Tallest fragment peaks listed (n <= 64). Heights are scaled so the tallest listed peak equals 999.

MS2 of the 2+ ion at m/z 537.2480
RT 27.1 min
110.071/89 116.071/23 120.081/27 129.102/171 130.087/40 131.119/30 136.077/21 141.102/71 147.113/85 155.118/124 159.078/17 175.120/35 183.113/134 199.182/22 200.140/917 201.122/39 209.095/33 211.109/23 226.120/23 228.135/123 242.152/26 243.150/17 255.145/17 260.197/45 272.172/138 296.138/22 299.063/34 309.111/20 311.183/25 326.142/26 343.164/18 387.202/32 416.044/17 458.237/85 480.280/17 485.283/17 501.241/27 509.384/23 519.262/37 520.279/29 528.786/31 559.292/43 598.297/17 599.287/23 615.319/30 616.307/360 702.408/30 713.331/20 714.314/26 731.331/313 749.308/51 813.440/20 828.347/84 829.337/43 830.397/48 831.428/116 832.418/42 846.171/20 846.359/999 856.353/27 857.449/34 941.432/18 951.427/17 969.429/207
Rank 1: NIDDGTADRP, probability 99%
Modified residues: none | Error: +2.7 ppm | Bond coverage: 8 of 9 | Species: Danio rerio | Neutral mass: 1072.481 Da | Termini: one end was not made by the enzyme | Order taken from the database: N1-I2
Peaks accounted for: y1 (116.071) | y2 (272.172) | y3 (387.202) | y4 (458.237) | y5 (559.292) | y6 (616.307) | y7 (731.331) | y8 (846.359) | b2 (228.135) | b3 (343.164) | y2-NH3 (255.145) | y6-H2O (598.297) | y6-NH3 (599.287) | y7-H2O (713.331) | y7-NH3 (714.314) | y8-H2O (828.347) | y8-NH3 (829.337) | y9-H2O (941.432) | b2-NH3 (211.109) | a2 (200.140) | GT internal (159.078)

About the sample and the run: Taxon: Danio rerio. Proteolytic enzyme: trypsin. For these measurements the instrument was Orbitrap Exploris 480 and fragmentation was done by HCD.